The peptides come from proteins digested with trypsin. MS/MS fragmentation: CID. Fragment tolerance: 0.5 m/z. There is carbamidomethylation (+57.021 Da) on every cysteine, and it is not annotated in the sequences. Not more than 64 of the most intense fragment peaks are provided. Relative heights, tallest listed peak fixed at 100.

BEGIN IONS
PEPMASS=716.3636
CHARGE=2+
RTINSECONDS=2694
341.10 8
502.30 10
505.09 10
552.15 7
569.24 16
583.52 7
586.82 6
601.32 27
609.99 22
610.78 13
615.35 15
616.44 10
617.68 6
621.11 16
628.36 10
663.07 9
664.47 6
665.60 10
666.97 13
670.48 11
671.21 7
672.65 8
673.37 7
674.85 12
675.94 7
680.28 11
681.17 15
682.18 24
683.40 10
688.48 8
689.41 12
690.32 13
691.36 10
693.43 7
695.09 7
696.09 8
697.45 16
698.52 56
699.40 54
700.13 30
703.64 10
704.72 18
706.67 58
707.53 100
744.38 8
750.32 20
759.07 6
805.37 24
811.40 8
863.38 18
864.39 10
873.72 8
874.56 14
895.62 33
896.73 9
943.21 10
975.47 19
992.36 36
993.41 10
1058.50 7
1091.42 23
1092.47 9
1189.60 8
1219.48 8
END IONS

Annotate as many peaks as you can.
  621.11 y5
  750.32 y6 +E
  863.38 y7 +L
  992.36 y8 +E
  1091.42 y9 +V
  1219.48 y10 +Q
  666.97 y11++ +L
  341.10 b3 +VLQ
  569.24 b5 +VE
  682.18 b6 +L
  811.40 b7 +E
  552.15 b5-NH3
  664.47 b6-H2O
  707.53 parent-H2O++
  864.39 y7 iso1
  993.41 y8 iso1
  1092.47 y9 iso1

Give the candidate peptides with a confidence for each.
VLQVELEDETEK
Confidence in the match: almost certain
Other candidates: none in contention

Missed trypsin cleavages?
None.

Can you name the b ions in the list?
b3, b5, b6 and b7.

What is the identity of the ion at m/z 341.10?
The ion b3 gives the peak at m/z 341.10; it corresponds to the first 3 residues (VLQ), charge 1+.